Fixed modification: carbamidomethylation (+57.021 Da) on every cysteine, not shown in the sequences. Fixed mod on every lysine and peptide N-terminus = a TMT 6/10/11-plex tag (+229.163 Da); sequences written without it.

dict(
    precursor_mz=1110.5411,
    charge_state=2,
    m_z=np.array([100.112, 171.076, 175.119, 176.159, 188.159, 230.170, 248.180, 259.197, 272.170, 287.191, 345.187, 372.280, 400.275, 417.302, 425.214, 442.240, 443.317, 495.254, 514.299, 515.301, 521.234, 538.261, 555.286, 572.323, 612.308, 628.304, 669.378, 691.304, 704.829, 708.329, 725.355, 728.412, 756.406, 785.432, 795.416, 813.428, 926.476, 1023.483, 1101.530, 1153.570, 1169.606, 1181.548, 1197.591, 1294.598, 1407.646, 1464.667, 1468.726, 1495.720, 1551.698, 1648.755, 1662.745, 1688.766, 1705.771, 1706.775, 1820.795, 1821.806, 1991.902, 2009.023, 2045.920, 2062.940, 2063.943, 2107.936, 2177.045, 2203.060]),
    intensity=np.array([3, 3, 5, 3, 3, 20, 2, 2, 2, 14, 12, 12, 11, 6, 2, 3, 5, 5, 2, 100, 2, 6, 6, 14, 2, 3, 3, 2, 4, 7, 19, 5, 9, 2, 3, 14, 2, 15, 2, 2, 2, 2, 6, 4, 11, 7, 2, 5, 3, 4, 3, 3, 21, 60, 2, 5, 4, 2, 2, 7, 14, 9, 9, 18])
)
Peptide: GLDGPSGP(ox)P(ox)GTP(ox)GQP(ox)GP(ox)P(ox)GPR - 70%
Ion assignments: b3 = 515.301, y18 = 1705.771, cleaved tag = 230.170, y7 = 725.355, y10 = 1023.483, b4 = 572.323, b1 = 287.191, b7 = 813.428, a2 = 372.280, y14 = 1407.646, b2 = 400.275, b6 = 756.406, y7-NH3 = 708.329, y15 = 1464.667, y5-NH3 = 538.261, b11 = 1197.591, y5 = 555.286, a6 = 728.412, y1 = 175.119, b14 = 1495.720, y17 = 1648.755, y13 = 1294.598, y4 = 442.240, int GP(ox) = 171.076, b7-H2O = 795.416, y16 = 1551.698, b5 = 669.378, a7 = 785.432, y2 = 272.170, precursor-H2O²⁺ = 1101.530, y4-NH3 = 425.214, a1 = 259.197, y12 = 1181.548, y6 = 612.308, b8 = 926.476, y19 = 1820.795

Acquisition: This sample is of Nematostella vectensis origin. Sample details: material: decellularized mesoglea (extracellular matrix). Protein digestion was performed with trypsin. Acquired on Q Exactive.